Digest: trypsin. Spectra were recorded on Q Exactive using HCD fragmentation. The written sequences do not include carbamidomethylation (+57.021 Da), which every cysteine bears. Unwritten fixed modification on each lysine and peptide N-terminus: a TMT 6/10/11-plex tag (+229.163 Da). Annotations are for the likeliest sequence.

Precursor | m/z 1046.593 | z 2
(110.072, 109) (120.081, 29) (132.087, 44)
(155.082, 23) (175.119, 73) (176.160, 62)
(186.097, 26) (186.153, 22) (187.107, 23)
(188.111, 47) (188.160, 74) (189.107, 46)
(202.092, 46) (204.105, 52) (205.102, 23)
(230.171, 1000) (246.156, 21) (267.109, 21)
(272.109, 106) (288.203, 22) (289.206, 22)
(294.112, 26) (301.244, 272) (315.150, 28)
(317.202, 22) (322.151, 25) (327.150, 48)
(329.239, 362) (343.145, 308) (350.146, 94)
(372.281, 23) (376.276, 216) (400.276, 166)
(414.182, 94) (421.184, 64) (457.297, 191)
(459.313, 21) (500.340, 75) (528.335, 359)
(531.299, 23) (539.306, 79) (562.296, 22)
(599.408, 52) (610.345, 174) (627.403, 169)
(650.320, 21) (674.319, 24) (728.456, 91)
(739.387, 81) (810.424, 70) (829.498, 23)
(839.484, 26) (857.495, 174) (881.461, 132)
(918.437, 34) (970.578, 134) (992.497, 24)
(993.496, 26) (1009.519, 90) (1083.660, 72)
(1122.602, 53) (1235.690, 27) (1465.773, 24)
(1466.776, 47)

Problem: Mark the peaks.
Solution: intact tag at 230.171, a1 at 301.244, b1 at 329.239, a2 at 372.281, y1 at 376.276, b2 at 400.276, b3 at 457.297, a4 at 500.340, b4 at 528.335, y2 at 539.306, a5 at 599.408, y3 at 610.345, b5 at 627.403, b6 at 728.456, y4 at 739.387, y5 at 810.424, a7 at 829.498, b7-H2O at 839.484, b7 at 857.495, y6 at 881.461, b8 at 970.578, y7-NH3 at 992.497, y7-NH3 iso1 at 993.496, y7 at 1009.519, b9 at 1083.660, y8 at 1122.602, y9 at 1235.690, y11 at 1465.773

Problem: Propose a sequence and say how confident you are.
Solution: VAGAVTELIQAAEAM[Dioxidation]K (90%)

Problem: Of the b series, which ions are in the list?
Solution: b1, b2, b3, b4, b5, b6, b7, b8 and b9.